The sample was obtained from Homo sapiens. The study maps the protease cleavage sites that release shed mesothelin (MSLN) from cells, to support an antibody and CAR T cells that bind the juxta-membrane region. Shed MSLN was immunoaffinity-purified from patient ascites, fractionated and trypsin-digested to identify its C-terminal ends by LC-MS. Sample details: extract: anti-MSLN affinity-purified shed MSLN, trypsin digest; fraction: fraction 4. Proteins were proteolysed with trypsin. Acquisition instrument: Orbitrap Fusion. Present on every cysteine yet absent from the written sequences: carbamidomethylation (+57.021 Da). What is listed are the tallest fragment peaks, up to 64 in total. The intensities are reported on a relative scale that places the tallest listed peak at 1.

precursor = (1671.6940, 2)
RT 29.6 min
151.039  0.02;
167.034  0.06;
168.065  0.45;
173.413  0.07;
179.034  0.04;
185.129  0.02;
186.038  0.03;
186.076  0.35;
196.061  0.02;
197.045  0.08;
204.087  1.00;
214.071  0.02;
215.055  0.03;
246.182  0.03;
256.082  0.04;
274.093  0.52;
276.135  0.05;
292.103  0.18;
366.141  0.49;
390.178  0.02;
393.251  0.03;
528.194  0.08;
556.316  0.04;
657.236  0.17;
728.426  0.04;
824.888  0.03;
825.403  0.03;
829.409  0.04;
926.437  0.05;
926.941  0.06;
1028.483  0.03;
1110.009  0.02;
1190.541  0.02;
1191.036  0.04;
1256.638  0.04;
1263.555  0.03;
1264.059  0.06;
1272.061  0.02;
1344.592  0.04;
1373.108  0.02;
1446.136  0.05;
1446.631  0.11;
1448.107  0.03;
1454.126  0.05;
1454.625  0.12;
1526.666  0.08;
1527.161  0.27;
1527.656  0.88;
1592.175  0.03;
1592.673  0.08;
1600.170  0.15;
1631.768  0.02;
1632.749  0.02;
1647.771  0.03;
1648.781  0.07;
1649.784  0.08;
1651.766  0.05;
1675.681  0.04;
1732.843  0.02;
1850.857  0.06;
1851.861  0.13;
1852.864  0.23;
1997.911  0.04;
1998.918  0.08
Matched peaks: no assignments
ID: no confident match
Neutral mass: 3341.373 Da